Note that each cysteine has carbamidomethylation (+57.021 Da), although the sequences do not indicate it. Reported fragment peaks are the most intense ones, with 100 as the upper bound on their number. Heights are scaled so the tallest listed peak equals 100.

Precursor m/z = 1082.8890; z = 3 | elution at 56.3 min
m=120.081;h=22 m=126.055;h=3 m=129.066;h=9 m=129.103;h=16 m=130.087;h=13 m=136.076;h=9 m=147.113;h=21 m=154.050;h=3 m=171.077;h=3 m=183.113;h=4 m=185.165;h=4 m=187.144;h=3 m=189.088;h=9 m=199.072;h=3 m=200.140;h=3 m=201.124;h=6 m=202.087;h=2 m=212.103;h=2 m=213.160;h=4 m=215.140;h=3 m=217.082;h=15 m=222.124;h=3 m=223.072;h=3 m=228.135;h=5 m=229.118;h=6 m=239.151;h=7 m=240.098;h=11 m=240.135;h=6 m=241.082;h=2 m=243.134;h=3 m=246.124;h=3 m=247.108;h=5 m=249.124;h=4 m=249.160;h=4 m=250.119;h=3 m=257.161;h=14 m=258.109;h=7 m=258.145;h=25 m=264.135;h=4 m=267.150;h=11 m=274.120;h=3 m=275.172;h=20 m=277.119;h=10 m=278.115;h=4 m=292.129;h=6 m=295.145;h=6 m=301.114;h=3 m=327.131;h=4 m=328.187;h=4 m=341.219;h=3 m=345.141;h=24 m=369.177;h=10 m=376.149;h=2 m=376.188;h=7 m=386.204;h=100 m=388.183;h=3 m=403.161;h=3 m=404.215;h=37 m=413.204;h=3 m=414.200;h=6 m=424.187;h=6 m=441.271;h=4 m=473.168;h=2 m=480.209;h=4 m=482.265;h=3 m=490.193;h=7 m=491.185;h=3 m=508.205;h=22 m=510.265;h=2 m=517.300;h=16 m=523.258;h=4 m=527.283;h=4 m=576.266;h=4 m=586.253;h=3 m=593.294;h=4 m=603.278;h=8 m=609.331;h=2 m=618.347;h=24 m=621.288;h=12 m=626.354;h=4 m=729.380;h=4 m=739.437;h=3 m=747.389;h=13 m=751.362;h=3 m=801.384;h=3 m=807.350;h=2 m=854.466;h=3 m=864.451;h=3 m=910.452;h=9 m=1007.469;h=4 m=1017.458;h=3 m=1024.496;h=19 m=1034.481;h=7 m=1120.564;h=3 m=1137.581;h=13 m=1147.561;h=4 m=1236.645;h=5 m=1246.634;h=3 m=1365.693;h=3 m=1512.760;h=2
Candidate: SEQYIGENILVLDIFFEVLNYETIEQK (0.99)
Calculated monoisotopic mass: 3245.6384 Da | Precursor mass error: +2.1 ppm | From protein: Acid-sensing ion channel 1 (ASIC1, P78348) | Neutral mass: 3245.645 Da
Fragment matches:
| m/z | ion |
|---|---|
| 120.081 | imm F |
| 129.103 | y1-H2O |
| 130.087 | y1-NH3 |
| 136.076 | imm Y |
| 147.113 | y1 |
| 185.165 | int. LV-CO |
| 187.144 | int. TI-CO |
| 189.088 | a2 |
| 199.072 | b2-H2O |
| 200.140 | int. NI-CO |
| 201.124 | int. LD-CO |
| 213.160 | int. LV |
| 215.140 | int. TI |
| 217.082 | b2 |
| 228.135 | int. NI |
| 229.118 | int. LD |
| 240.098 | int. EQ-H2O |
| 243.134 | int. IE |
| 249.124 | int. FE-CO |
| 250.119 | int. NY-CO |
| 257.161 | y2-H2O |
| 258.109 | int. EQ |
| 258.145 | y2-NH3 |
| 264.135 | int. QY-CO |
| 267.150 | int. FF-CO |
| 275.172 | y2 |
| 277.119 | int. FE |
| 278.115 | int. NY |
| 292.129 | int. QY |
| 295.145 | int. FF |
| 301.114 | int. GEN |
| 327.131 | b3-H2O |
| 328.187 | int. VLD |
| 341.219 | int. NIL |
| 345.141 | b3 |
| 376.188 | int. DIF |
| 386.204 | y3-H2O |
| 404.215 | y3 |
| 414.200 | int. IGEN |
| 424.187 | int. FFE |
| 441.271 | int. LVLD |
| 480.209 | a4 |
| 490.193 | b4-H2O |
| 508.205 | b4 |
| 517.300 | y4 |
| 523.258 | int. DIFF |
| 593.294 | a5 |
| 603.278 | b5-H2O |
| 618.347 | y5 |
| 621.288 | b5 |
| 729.380 | y6-H2O |
| 747.389 | y6 |
| 807.350 | b7 |
| 910.452 | y7 |
| 1007.469 | y8-NH3 |
| 1017.458 | b9-NH3 |
| 1024.496 | y8 |
| 1034.481 | b9 |
| 1120.564 | y9-NH3 |
| 1137.581 | y9 |
| 1147.561 | b10 |
| 1236.645 | y10 |
| 1246.634 | b11 |
| 1365.693 | y11 |
| 1512.760 | y12 |

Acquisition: Species: Homo sapiens. The digestion used trypsin. These are HCD spectra.